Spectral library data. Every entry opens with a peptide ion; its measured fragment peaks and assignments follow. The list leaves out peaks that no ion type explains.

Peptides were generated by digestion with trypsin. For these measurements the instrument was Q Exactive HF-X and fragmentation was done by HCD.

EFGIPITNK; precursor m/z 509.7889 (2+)
102.057 = 27 = a1
120.082 = 118 = Imm-F
129.104 = 121 = y1-H2O
130.088 = 27 = y1-NH3
147.115 = 60 = y1
244.132 = 22 = y2-NH3
249.127 = 268 = a2
259.111 = 222 = b2-H2O
261.159 = 110 = y2
268.169 = 13 = internal GIP
277.123 = 55 = b2
286.677 = 103 = y5^2+
312.196 = 64 = internal PIT
316.133 = 63 = b3-H2O
334.143 = 122 = b3
344.195 = 19 = y3-H2O
345.180 = 24 = y3-NH3
362.208 = 276 = y3
426.241 = 45 = internal PITN
429.220 = 13 = b4-H2O
475.293 = 47 = y4
554.335 = 58 = y5-H2O
555.321 = 57 = y5-NH3
572.347 = 999 = y5
685.434 = 19 = y6
742.453 = 128 = y7
Match probability: 0.99